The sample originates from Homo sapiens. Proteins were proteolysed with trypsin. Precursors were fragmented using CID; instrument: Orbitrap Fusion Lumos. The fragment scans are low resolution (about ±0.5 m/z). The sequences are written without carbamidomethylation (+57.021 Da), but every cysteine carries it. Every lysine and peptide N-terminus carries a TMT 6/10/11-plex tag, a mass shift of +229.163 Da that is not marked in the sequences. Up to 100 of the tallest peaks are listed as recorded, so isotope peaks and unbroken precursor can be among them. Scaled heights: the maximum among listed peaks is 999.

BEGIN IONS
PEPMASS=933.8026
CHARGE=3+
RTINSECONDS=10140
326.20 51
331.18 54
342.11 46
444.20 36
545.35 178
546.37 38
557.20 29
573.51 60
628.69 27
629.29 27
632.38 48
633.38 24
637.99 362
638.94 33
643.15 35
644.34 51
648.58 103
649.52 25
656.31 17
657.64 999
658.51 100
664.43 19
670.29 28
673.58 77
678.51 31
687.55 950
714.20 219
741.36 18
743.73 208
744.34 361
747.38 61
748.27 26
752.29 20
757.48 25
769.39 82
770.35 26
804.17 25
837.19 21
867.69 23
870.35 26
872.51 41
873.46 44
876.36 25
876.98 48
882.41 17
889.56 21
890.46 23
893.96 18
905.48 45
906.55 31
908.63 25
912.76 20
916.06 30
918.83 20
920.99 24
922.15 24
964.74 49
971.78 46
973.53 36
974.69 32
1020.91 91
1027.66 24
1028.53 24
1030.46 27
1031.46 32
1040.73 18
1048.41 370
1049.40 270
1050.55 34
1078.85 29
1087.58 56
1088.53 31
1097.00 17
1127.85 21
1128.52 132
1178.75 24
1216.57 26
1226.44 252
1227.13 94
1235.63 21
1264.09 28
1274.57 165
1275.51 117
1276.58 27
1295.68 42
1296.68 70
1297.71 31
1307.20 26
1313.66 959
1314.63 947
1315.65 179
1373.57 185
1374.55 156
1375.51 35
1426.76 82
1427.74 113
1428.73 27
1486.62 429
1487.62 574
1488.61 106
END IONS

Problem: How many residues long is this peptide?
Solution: Residue count: 23.

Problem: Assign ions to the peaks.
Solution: y_3 +GVR at 331.18, y_4 +L at 444.20, y_5 +T at 545.35, y_6 +V at 644.34, y_7 +L at 757.48, y_8 +D at 872.51, y_9 +T at 973.53, y_10 +N at 1087.58, y_11 +E at 1216.57, y_12 +P at 1313.66, y_12²⁺ at 657.64, y_13 +I at 1426.76, y_13²⁺ at 714.20, b_3 +CLE at 632.38, b_4 +D at 747.38, b_7 +GED at 1048.41, b_9 +PE at 1274.57, b_9²⁺ at 637.99, b_10 +V at 1373.57, b_10²⁺ at 687.55, b_11 +I at 1486.62, b_11²⁺ at 744.34, b_18²⁺ at 1128.52, y_12-H2O at 1295.68, y_12-NH3 at 1296.68, y_12-H2O²⁺ at 648.58, b_7-H2O at 1030.46, y_5 iso1 at 546.37, b_3 iso1 at 633.38, b_4 iso1 at 748.27, b_7 iso1 at 1049.40, y_10 iso1 at 1088.53, b_9 iso1 at 1275.51, y_12-NH3 iso1 at 1297.71, y_12 iso1 at 1314.63, b_10 iso1 at 1374.55

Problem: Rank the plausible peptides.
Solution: {"CLEDGEDPEVIPENTDLVTLGVR": "99%"}

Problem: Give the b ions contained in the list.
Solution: b3, b4, b7, b9, b10, b11 and b18.

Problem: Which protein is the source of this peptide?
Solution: snRNA-activating protein complex subunit 3 (SNAPC3, Q92966), residues 111 to 133.

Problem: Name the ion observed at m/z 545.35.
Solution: For m/z 545.35, the assignment is y_5: the last 5 residues (TLGVR), charge 1+.